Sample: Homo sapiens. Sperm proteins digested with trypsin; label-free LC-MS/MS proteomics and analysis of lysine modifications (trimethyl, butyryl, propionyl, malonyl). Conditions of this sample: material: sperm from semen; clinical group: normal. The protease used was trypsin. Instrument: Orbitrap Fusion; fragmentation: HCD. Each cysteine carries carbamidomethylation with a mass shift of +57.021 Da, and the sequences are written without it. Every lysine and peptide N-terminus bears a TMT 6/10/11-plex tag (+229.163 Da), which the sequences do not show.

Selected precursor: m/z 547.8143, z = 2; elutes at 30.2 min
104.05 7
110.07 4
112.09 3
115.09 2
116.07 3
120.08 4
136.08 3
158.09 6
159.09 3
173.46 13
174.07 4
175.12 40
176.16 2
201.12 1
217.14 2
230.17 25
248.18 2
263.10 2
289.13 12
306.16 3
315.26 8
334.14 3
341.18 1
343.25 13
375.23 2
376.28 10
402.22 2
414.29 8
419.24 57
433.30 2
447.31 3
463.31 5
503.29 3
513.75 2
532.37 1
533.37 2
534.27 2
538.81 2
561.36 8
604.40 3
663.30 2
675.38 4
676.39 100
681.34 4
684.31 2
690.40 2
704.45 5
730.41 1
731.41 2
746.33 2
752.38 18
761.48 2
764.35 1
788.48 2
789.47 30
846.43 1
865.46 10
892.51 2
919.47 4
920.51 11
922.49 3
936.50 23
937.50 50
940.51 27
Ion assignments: 175.12 is y(1), 306.16 is y(2), 419.24 is y(3), 534.27 is y(4), 681.34 is y(5), 752.38 is y(6), 343.25 is b(1), 414.29 is b(2), 561.36 is b(3), 676.39 is b(4), 789.47 is b(5), 920.51 is b(6), 158.09 is y(1)-17, 289.13 is y(2)-17, 402.22 is y(3)-17, 315.26 is a(1), 533.37 is a(3), 761.48 is a(5), 892.51 is a(6), 538.81 is parent-18^2, 263.10 is internal FD, 334.14 is internal AFD, 104.05 is imm. M, 112.09 is imm. R-17, 120.08 is imm. F, 230.17 is cleaved tag
Top hit: LAFDIMR
Assignment confidence: near certain, 99%
Close rivals: nothing close
Chemical formula: C47[13C]4H84N11[15N]O12S | Theoretical neutral mass: 1093.6157 Da | Precursor mass error: -1.5 ppm | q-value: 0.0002 | Source protein: Histone-lysine N-methyltransferase SMYD3 (SMYD3, Q9H7B4) | Protein positions: 395-401